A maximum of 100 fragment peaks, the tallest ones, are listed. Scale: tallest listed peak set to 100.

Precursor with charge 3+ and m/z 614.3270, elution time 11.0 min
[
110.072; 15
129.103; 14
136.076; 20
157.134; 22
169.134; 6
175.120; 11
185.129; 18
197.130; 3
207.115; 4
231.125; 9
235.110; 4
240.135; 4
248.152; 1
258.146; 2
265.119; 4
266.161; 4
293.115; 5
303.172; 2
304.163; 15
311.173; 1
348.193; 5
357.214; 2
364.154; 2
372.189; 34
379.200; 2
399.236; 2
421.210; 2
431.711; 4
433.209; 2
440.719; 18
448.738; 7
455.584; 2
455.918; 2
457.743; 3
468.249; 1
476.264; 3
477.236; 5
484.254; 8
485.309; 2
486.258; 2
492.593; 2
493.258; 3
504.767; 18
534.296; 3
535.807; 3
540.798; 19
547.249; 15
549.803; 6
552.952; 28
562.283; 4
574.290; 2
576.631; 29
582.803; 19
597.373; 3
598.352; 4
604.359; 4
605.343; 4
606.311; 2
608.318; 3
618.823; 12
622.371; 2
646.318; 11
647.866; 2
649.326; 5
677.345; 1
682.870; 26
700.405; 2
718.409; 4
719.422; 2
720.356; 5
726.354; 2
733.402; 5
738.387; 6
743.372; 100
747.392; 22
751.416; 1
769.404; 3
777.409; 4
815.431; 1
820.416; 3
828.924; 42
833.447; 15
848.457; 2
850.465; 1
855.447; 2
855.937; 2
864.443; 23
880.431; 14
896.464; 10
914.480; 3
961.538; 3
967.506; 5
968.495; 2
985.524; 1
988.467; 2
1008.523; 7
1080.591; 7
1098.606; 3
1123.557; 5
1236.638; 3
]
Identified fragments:
175.120 y1+
304.163 y2+
433.209 y3+
547.249 y4+
646.318 y5+
743.372 y6+
372.189 y6++
880.431 y7+
440.719 y7++
1008.523 y8+
504.767 y8++
1123.557 y9+
562.283 y9++
1236.638 y10+
618.823 y10++
682.870 y11++
747.392 y12++
828.924 y13++
552.952 y13+++
864.443 y14++
576.631 y14+++
185.129 b2+
348.193 b3+
477.236 b4+
303.172 b5++
833.447 b7+
961.538 b8+
1098.606 b9+
549.803 b9++
647.866 b11++
769.404 b13++
431.711 y7-H2O++
738.387 y12-H2O++
820.416 y13-NH3++
855.937 y14-NH3++
700.405 b6-H2O+
815.431 b7-H2O+
1080.591 b9-H2O+
540.798 b9-H2O++
157.134 a2+
608.318 precursor-H2O+++
169.134 internal-PV-CO
197.130 internal-PV
207.115 internal-AY-CO
235.110 internal-AY
240.135 internal-EK-H2O
258.146 internal-EK
265.119 internal-YE-CO
266.161 internal-KH
293.115 internal-YE
311.173 internal-PVN
357.214 internal-KLD
364.154 internal-AYE
421.210 internal-YEK
485.309 internal-KLDK
486.258 internal-EKLD
534.296 internal-YEKL
110.072 immonium H
136.076 immonium Y
Sequence: IAYEKLDKHPVNEER
ID confidence: confident, 99%
PTMs: none
Molecular formula: C81H129N23O26
Intensity explained: 80%
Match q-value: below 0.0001
From protein: 2,3-bisphosphoglycerate-independent phosphoglycerate mutase (apgM, Q6LXB3)
Taxon: Methanococcus maripaludis

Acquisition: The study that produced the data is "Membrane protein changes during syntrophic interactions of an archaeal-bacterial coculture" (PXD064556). The study's record names Nitratidesulfovibrio vulgaris str. Hildenborough and Methanococcus maripaludis S2. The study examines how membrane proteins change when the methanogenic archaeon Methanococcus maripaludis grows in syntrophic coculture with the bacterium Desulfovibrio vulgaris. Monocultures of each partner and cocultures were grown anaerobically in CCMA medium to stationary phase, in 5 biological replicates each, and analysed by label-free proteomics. Experimental condition: material: whole cells; medium: CCMA medium, anaerobic, 37 °C; time: stationary phase. The enzyme used for digestion was trypsin. The mass spectrometer used was Orbitrap Exploris 480, with HCD as the fragmentation method.